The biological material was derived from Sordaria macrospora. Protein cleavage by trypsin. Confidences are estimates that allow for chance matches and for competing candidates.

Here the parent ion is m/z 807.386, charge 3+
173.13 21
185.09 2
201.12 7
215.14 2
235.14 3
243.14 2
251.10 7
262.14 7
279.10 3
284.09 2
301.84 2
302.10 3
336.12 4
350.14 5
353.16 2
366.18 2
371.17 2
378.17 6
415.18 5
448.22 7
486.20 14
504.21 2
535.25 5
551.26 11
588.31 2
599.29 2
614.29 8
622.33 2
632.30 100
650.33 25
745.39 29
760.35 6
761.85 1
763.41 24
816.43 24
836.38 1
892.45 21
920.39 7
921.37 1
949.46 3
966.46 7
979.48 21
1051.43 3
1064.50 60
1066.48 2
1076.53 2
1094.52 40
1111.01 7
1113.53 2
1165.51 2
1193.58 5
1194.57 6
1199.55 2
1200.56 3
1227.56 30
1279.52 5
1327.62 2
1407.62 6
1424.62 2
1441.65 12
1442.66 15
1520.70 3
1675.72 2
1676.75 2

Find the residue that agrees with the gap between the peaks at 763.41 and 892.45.
They sit 129.04 apart, and that matches glutamate (E) (residue mass 129.04).

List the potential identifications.
DLHGQVLEGDYVDYALPSWDK
Probability correct: 99%

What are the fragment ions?
internal-PS (185.09), a2 (201.12), internal-LE-CO (215.14), internal-LE (243.14), internal-DY-CO (251.10), y2 (262.14), internal-DY (279.10), internal-EGD-H2O (284.09), internal-EGD (302.10), internal-GDY (336.12), internal-DYA (350.14), internal-PSW-H2O (353.16), b3 (366.18), internal-PSW (371.17), internal-DYV (378.17), internal-LEGD (415.18), y3 (448.22), internal-PSWD (486.20), y4 (535.25), b5 (551.26), b11++ (614.29), a6 (622.33), y5 (632.30), b6 (650.33), y6 (745.39), b7 (763.41), y7 (816.43), b8 (892.45), b9 (949.46), y8 (979.48), b10 (1064.50), y9 (1094.52), y10 (1193.58), b11 (1227.56), b13-NH3 (1424.62), b13 (1441.65), b13 isotope (1442.66)
Likely interfering peptide: SLSDSPDVVIKDIMC[+57.0215]GDEAAAAR (3+), giving y6 (588.31), y8 (760.35), y9 (920.39), y10 (1051.43)